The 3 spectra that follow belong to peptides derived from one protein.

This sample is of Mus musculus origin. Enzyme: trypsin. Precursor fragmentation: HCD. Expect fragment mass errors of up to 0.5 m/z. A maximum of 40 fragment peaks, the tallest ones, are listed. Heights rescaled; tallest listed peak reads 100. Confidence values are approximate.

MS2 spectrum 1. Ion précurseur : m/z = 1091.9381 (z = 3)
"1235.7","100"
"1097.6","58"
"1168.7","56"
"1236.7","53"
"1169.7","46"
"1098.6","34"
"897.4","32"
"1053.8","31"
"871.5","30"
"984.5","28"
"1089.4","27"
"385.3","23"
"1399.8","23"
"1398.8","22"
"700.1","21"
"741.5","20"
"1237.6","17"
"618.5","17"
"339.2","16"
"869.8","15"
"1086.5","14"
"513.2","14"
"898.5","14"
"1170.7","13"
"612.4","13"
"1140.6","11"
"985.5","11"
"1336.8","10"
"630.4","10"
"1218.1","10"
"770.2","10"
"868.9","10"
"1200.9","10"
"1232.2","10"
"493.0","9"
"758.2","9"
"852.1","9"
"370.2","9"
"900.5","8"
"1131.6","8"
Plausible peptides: {"SRSLADQLLIAPANSPLQYPLQGVEVQPLR": "confident"}
Peak assignments:
y3	385.3
b9^2+	493.0
y4	513.2
y5	612.4
y11^2+	618.5
b6	630.4
y12^2+	700.1
y6	741.5
y15^2+	868.9
b8	871.5
y8	897.4
y8 isotope	898.5
b9	984.5
b9 isotope	985.5
y19^2+	1053.8
y20^2+	1089.4
b10	1097.6
b10 isotope	1098.6
b11	1168.7
b11 isotope	1169.7
b23^2+	1218.1
y11	1235.7
y11 isotope	1236.7
b13	1336.8
y12	1398.8
y12 isotope	1399.8

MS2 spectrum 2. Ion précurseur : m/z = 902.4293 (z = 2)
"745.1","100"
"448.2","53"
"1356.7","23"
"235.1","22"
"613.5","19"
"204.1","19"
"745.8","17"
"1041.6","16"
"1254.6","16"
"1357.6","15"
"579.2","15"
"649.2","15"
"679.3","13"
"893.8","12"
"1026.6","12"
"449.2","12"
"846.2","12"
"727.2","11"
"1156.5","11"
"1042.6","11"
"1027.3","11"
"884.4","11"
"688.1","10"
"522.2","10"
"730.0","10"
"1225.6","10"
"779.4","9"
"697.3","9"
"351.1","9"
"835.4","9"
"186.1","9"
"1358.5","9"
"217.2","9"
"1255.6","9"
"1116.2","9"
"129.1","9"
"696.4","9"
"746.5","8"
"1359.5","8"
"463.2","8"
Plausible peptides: {"ISDPHVEHYFMPFGK": "confident"}
Peak assignments:
y1-18	129.1
y2-18	186.1
y2	204.1
y3	351.1
y4	448.2
y4 isotope	449.2
a5	522.2
y5	579.2
b6	649.2
y11^2+	696.4
y12^2+	745.1
y14^2+	846.2
b10	1225.6
y10	1254.6
y10 isotope	1255.6
b11	1356.7
b11 isotope	1357.6

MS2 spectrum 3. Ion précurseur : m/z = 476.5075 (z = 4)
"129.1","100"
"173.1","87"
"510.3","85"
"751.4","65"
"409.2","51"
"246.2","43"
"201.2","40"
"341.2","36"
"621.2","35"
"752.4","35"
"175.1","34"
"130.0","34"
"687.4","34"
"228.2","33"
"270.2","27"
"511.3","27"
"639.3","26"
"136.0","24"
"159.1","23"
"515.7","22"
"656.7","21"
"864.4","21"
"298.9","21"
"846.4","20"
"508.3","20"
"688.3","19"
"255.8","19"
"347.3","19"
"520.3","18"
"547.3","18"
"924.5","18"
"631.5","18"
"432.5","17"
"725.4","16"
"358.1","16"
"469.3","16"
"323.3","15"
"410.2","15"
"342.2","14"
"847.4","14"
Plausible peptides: {"VKLPWTAKDPGAETYAR": "confident"}
Peak assignments:
imm(Y)	136.0
imm(W)	159.1
y1	175.1
b2	228.2
y2	246.2
y4^2+	255.8
b3-18	323.3
b3	341.2
y3	409.2
y3 isotope	410.2
y8^2+	432.5
y4	510.3
y4 isotope	511.3
b9^2+	520.3
y12-18^2+	631.5
y5	639.3
b6	725.4
y8-18	846.4
y8-18 isotope	847.4
y8	864.4
b8	924.5

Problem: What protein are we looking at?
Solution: Beta-1,4 N-acetylgalactosaminyltransferase 1 (B4galnt1, Q09200).

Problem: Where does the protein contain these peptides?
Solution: SRSLADQLLIAPANSPLQYPLQGVEVQPLR (129-158), ISDPHVEHYFMPFGK (320-334), VKLPWTAKDPGAETYAR (487-503).

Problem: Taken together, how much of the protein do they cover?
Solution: Sequence coverage: 62/533 residues, 12%.